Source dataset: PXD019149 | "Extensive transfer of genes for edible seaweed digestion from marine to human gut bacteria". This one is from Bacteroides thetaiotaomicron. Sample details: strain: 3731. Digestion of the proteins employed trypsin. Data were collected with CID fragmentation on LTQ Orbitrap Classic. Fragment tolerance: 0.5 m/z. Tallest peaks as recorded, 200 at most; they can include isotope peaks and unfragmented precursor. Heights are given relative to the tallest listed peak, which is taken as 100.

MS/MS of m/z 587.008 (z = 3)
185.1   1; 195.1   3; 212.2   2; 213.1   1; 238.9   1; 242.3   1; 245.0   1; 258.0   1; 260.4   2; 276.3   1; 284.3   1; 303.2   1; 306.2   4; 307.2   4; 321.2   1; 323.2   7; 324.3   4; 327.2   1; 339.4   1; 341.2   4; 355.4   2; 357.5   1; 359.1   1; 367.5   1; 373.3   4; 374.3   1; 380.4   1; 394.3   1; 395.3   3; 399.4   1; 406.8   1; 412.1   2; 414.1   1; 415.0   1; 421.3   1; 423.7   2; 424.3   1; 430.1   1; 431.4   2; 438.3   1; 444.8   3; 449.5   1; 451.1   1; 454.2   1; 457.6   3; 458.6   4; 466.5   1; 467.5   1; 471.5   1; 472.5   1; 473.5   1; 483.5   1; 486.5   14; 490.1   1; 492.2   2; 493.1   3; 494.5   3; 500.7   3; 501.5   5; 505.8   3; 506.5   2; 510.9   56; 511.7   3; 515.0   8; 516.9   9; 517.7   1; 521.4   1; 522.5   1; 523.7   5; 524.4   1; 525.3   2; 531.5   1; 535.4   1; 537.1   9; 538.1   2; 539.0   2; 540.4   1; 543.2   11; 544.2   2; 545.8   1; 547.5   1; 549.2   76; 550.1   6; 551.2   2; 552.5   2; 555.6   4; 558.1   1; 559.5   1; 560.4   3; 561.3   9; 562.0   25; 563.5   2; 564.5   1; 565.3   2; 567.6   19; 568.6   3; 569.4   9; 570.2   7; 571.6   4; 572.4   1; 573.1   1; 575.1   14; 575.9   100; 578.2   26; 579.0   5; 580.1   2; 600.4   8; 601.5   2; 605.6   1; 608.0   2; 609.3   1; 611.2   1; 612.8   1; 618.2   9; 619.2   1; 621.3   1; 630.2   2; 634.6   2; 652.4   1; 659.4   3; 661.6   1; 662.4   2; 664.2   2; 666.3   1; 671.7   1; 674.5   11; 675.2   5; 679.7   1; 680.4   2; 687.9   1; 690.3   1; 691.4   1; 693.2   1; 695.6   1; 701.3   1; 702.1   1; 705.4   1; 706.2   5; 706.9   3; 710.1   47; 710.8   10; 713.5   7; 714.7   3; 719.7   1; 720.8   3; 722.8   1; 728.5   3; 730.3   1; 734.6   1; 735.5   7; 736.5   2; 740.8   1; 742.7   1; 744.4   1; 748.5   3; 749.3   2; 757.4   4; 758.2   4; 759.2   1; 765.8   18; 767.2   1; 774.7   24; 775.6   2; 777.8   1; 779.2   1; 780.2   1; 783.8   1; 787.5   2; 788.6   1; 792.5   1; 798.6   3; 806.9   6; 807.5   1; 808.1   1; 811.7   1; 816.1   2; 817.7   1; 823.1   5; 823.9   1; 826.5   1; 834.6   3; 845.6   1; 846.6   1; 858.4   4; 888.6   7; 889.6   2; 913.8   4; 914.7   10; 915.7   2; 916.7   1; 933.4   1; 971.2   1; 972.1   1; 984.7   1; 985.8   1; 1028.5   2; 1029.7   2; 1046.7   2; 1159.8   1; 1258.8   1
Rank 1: NPEAIHIASLLVKPEK 99%
PTMs: none; Formula: C80H135N21O23; Calculated monoisotopic mass: 1758.0040 Da; Explained intensity: 36%; Taxon: Bacteroides thetaiotaomicron; Precursor neutral mass: 1758.002 Da; Order taken from the database: I7-A8, S9-L10, P14-K16
Explained peaks:
y3 373.3
y4 501.5
y5 600.4
y6 713.5
y8 913.8
y11^2 618.2
y12^2 674.5
y13^2 710.1
y14^2 774.7
y14^3 516.9
y15^2 823.1
b3 341.2
b6 662.4
y14-18^3 510.9
y15-18^3 543.2
b2-17 195.1
b7-18 757.4
y10^2 or y15^3 549.2
y14-18^2 or y14-17^2 765.8
y3 13C 374.3
y5 13C 601.5
y6 13C 714.7